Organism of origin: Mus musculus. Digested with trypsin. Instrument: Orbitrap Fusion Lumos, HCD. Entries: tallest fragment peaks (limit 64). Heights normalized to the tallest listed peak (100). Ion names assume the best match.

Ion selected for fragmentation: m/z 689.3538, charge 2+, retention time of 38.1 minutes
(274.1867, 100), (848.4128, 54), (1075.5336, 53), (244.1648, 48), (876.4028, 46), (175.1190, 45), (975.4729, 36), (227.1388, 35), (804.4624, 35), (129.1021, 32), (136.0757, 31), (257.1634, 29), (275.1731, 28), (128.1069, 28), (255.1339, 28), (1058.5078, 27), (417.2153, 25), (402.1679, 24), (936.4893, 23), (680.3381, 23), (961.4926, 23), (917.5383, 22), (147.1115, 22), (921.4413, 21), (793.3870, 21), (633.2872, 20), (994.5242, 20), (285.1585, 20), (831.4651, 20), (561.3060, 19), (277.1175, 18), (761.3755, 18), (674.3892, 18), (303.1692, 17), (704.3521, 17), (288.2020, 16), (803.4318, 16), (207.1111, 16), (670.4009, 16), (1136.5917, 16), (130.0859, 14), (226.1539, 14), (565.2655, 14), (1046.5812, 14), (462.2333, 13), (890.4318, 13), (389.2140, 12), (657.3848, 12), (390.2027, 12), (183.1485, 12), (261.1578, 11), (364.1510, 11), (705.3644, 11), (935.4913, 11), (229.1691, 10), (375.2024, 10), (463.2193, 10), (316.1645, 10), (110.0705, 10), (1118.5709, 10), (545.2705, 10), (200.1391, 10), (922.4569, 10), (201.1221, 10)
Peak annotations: y1 at 175.1190 | y2 at 274.1867 | y3 at 389.2140 | y5 at 633.2872 | y6 at 761.3755 | y7 at 848.4128 | y8 at 961.4926 | y9 at 1075.5336 | b2 at 303.1692 | b3 at 417.2153 | y2-NH3 at 257.1634 | y9-NH3 at 1058.5078 | b2-H2O at 285.1585 | a1 at 128.1069 | a2 at 275.1731 | prec-H2O(2+) at 680.3381 | int FNL at 375.2024 | int FNLS at 462.2333
Likeliest peptide: [+42.0106]-LFNLSKEDDVR, 75%
Observed mass: 1376.693 Da